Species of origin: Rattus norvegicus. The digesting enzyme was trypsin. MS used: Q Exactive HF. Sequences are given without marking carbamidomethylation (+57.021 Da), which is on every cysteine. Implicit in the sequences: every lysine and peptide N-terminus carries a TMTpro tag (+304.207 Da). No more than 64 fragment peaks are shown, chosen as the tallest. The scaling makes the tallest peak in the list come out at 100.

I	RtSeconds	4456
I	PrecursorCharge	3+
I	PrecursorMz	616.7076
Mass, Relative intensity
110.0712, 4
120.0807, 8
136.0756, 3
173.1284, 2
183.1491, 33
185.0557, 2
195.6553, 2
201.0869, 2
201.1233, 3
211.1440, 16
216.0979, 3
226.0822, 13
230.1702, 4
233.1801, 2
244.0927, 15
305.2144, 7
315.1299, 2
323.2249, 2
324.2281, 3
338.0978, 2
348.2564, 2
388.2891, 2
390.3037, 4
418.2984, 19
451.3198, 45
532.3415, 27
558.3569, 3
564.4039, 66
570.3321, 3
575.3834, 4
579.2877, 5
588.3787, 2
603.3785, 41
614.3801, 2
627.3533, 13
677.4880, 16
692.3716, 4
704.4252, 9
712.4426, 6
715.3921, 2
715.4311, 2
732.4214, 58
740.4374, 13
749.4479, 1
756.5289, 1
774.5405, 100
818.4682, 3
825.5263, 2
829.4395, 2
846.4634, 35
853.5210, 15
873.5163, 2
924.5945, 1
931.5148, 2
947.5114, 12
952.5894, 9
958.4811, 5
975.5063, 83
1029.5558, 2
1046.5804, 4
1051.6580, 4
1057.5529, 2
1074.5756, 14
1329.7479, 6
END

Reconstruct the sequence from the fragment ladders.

The precursor at m/z 616.7076 with charge 3+ has a neutral mass of 1847.101 Da.

Here is the y series, read from the C-terminus and starting from water plus a proton (19.018):
y1 451.3198: +432.3020 = K(+304.21)
y2 564.4039: +113.0841 = L/I
y3 677.4880: +113.0841 = L/I
y4 774.5405: +97.0525 = P
Remainder from the last y ion to MH+: 1073.57 = a gap (residues unknown)

b-ion series, N-terminus onward, starting at 1.007 (a proton):
b1 418.2984: +417.2911 = L/I with the terminal +304.21
b2 532.3415: +114.0431 = N
b3 603.3785: +71.0370 = A
b4 732.4214: +129.0429 = E
b5 846.4634: +114.0420 = N
b6 975.5063: +129.0429 = E
b7 1074.5756: +99.0693 = V

The matched peptide reads INAENEVPILK and has a calculated mass of 1847.101 Da. These steps cannot tell L from I.

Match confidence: confident, 99%
Marked peaks: [(774.5405, "y(4)"), (975.5063, "b(6)"), (564.4039, "y(2)"), (732.4214, "b(4)"), (451.3198, "y(1)"), (603.3785, "b(3)"), (846.4634, "b(5)"), (183.1491, "int. PI-CO"), (532.3415, "b(2)"), (418.2984, "b(1)"), (211.1440, "int. PI"), (677.4880, "y(3)"), (244.0927, "int. EN"), (1074.5756, "b(7)"), (226.0822, "int. EN-H2O"), (947.5114, "a(6)"), (704.4252, "a(4)"), (305.2144, "tag ion"), (958.4811, "b(6)-NH3"), (575.3834, "a(3)"), (1046.5804, "a(7)"), (390.3037, "a(1)"), (216.0979, "int. EN-CO"), (818.4682, "a(5)"), (324.2281, "int. PIL"), (715.3921, "b(4)-NH3"), (829.4395, "b(5)-NH3"), (315.1299, "int. NAE"), (201.0869, "int. AE"), (1057.5529, "b(7)-NH3"), (756.5289, "y(4)-H2O")]